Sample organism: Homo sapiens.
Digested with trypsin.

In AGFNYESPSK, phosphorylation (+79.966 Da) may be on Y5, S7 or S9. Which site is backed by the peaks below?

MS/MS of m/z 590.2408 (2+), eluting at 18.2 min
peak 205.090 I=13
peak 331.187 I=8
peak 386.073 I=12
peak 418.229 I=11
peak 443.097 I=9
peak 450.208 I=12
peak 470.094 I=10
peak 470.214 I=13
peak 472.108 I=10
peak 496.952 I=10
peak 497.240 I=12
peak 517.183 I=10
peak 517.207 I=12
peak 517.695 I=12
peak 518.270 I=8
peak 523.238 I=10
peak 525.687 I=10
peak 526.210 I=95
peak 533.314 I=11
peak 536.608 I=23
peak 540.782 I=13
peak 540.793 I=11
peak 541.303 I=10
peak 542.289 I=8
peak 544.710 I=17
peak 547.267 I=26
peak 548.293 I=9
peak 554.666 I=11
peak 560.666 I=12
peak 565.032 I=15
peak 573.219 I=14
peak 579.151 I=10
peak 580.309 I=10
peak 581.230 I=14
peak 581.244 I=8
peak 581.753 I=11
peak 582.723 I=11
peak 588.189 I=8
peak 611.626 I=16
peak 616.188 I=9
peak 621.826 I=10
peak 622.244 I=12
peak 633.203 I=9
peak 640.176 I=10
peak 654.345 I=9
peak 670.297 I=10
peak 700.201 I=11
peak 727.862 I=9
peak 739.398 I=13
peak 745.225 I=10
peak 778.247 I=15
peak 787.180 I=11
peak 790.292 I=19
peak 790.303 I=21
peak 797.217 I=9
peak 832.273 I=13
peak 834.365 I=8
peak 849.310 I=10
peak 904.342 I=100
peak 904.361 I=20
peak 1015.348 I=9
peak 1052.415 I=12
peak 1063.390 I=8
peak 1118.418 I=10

The answer is Y5, corresponding to AGFNY(+79.97)ESPSK. y4 at 418.229, y5 at 547.267 and b5 at 633.203: consistent with Y5, not with S7. Ion evidence (y4 at 418.229, y5 at 547.267 and b5 at 633.203) fits Y5, not S9.

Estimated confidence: 99%
Peak labels: 418.229 = y4; 547.267 = y5; 790.303 = y6; 904.342 = y7; 526.210 = y8++; 633.203 = b5; 517.207 = y8-H2O++; 517.695 = y8-NH3++; 616.188 = b5-NH3; 745.225 = b6-NH3; 1015.348 = b9-H2O; 581.230 = parent-H2O++